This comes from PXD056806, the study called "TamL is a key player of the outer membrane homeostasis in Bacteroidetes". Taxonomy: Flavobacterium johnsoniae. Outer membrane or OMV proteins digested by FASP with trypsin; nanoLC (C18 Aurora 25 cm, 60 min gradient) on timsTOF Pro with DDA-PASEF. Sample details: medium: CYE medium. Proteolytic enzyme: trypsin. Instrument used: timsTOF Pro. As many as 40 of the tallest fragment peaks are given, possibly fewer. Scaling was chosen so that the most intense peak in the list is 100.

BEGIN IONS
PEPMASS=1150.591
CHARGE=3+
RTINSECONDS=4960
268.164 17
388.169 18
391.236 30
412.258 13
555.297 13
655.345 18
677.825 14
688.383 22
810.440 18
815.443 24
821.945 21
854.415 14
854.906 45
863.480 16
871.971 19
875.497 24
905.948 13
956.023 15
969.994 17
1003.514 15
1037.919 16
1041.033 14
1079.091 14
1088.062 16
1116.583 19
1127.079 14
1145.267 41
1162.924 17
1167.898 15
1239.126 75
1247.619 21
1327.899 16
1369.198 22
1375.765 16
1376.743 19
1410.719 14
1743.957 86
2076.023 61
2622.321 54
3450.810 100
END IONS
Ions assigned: y3 +PFK (391.236), y5 +TY (655.345), y10 (1247.619), y11 +Y (1410.719), y14²⁺ +PAE (854.415), y18 (2076.023), y19²⁺ +V (1088.062), y23 (2622.321), b4 (388.169), b17²⁺ (871.971), b19²⁺ +PA (956.023), y9-NH3 (1116.583), b8-H2O (810.440), b17-NH3²⁺ (863.480), int(VPA) (268.164)
Top candidate: AAMNILTIFGDKVPAVTPAEYNTYITTYPFK
Confidence: 0.90
Could also be: none in contention
Modified residues: none; Formula: C162H245N35O46S; Bonds covered: 10 of 30; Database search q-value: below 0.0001; From protein: Starch-binding associating with outer membrane (SAMN05444388_12127, A0A1M5VYZ5); Taxon: Flavobacterium johnsoniae; Stretches of unproven order: A1-N4, I5-I8, F9-K12, P14-T17, P18-A19, N22-T26, T27-Y28, P29-K31